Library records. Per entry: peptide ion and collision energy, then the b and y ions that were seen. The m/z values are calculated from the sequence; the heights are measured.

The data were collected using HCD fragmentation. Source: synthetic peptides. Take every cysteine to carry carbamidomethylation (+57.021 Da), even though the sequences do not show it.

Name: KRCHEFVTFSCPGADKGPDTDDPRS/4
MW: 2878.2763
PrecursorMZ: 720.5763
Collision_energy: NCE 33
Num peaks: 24
106.05 1 y1
291.65 2 b4^2
356.17 5 b5^2
359.20 100 y3
429.71 14 b6^2
479.24 13 b7^2
529.76 9 b8^2
582.29 2 b4
603.30 6 b9^2
646.81 6 b10^2
665.80 2 y13^2
690.31 3 y6
711.34 5 b5
714.32 12 y14^2
726.83 5 b11^2
794.34 2 y15^2
837.85 3 y16^2
839.38 3 b14^2
858.40 3 b6
911.39 2 y17^2
957.47 4 b7
959.41 7 y9
961.91 3 y18^2
1087.50 2 y10

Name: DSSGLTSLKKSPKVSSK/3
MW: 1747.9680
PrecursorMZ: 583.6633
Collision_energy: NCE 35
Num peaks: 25
147.11 46 y1
161.09 3 y3^2
203.07 25 b2
234.14 19 y2
321.18 31 y3
323.20 5 y6^2
347.12 7 b4
366.72 6 y7^2
420.25 14 y4
430.76 3 y8^2
460.20 4 b5
494.81 10 y9^2
548.34 5 y5
552.80 2 b11^2
594.87 22 y11^2
645.39 100 y6
701.94 17 y13^2
730.45 87 y14^2
732.43 26 y7
773.96 68 y15^2
801.94 3 b16^2
817.48 6 y16^2
860.52 20 y8
988.61 9 y9
1188.73 3 y11

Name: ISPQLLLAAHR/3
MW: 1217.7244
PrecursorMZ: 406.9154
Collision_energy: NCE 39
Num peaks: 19
156.59 8 y2^2
175.12 76 y1
192.11 6 y3^2
201.12 20 b2
227.63 6 y4^2
284.17 4 y5^2
312.18 28 y2
340.71 1 y6^2
383.21 51 y3
426.23 15 b4
454.25 100 y4
461.29 1 y8^2
509.81 1 y9^2
539.32 5 b5
567.34 76 y5
652.40 1 b6
680.42 57 y6
793.50 47 y7
921.56 15 y8

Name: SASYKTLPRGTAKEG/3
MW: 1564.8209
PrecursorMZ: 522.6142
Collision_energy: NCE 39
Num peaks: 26
159.08 100 b2
205.08 8 y2
246.11 39 b3
333.18 10 y3
404.21 2 y4
408.22 11 y8^2
409.17 2 b4
464.76 7 y9^2
502.78 2 b9^2
505.26 2 y5
515.29 27 y10^2
562.28 2 y6
579.34 36 y11^2
581.81 7 b11^2
617.33 10 b12^2
638.31 4 b6
660.87 7 y12^2
681.38 7 b13^2
704.38 11 y13^2
718.38 3 y7
739.90 2 y14^2
751.40 2 b7
815.44 44 y8
928.52 16 y9
1029.57 40 y10
1157.66 7 y11

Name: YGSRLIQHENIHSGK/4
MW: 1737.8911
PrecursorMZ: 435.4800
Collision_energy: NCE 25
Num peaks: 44
147.11 2 y1
204.13 2 y2
214.62 2 y4^2
221.09 2 b2
232.62 1 b4^2
271.16 1 y5^2
289.16 1 b5^2
291.17 8 y3
307.82 2 y8^3
308.12 1 b3
319.18 1 b8^3
328.18 1 y6^2
345.70 1 b6^2
350.51 1 y9^3
362.19 1 b9^3
388.20 1 y10^3
392.70 2 y7^2
400.20 1 b10^3
409.73 1 b7^2
425.90 1 y11^3
428.23 5 y4
461.23 12 y8^2
464.23 1 b4
477.93 1 y12^3
478.26 1 b8^2
483.58 3 b12^3
506.94 11 y13^3
512.60 1 b13^3
525.26 2 y9^2
525.95 100 y14^3
531.60 2 b14^3
541.31 1 y5
542.78 2 b9^2
577.31 2 b5
581.80 1 y10^2
599.80 8 b10^2
638.34 1 y11^2
655.35 2 y6
656.34 4 b11^2
690.39 3 b6
724.87 1 b12^2
784.39 3 y7
818.45 2 b7
921.45 1 y8

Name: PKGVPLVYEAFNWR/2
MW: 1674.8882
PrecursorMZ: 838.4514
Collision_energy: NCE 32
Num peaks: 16
175.12 8 y1
226.15 16 b2
283.18 12 b3
382.24 24 b4
592.38 2 b6
647.83 2 y10^2
691.45 2 b7
693.35 6 y5
789.92 5 y13^2
822.39 4 y6
983.56 1 b9
985.45 14 y7
1084.52 8 y8
1197.61 4 y9
1294.66 100 y10
1450.75 13 y12